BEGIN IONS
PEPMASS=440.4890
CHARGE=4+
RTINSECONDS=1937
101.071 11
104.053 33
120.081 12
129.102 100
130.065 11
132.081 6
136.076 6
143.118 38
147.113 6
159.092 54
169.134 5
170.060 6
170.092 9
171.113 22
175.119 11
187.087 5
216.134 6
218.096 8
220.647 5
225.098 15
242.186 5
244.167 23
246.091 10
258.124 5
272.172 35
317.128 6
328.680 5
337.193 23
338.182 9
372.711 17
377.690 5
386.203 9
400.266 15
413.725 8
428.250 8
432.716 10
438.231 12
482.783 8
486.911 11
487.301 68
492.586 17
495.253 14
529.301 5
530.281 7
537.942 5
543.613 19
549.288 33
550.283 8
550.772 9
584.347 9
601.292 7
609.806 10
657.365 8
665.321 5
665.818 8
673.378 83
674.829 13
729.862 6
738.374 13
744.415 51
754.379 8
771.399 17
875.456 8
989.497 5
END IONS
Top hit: LGLKETQNMAWSKPR
How sure: 99%
Modified residues: none
Chemical formula: C77H127N23O22S
Calculated monoisotopic mass: 1757.9247 Da
Precursor mass error: +1.3 ppm
Protein's organism: Homo sapiens
Observed mass: 1757.927 Da
Fragment matches: y5 = 673.378 | y4 = 487.301 | immonium W = 159.092 | y6 = 744.415 | a2 = 143.118 | y2 = 272.172 | y14 3+ = 549.288 | immonium M = 104.053 | y5 2+ = 337.193 | b2 = 171.113 | y6 2+ = 372.711 | y12 3+ = 492.586 | y3 = 400.266 | y8 2+ = 495.253 | y12 2+ = 738.374 | y7 2+ = 438.231 | immonium Q = 101.071 | y1 = 175.119 | y10 2+ = 609.806 | internal NM = 246.091 | y9-NH3 2+ = 550.772 | y11-NH3 2+ = 665.818 | internal NM-CO = 218.096 | internal GLKE = 428.250 | y7 = 875.456 | y10-NH3 2+ = 601.292 | y13 3+ = 530.281 | internal NMA = 317.128 | internal SK = 216.134 | y12-NH3 2+ = 729.862 | y8 = 989.497 | internal LK = 242.186 | y11-H2O 2+ = 665.321 | y5-NH3 2+ = 328.680 | internal AW = 258.124

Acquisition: The sample originates from Homo sapiens. Conditions of this sample: strain: HEK293T; medium: DMEM with 10% fetal calf serum and 2 mM glutamine; method: Q Exactive, HCD, label-free. Cleavage enzyme: trypsin. Precursor fragmentation: HCD.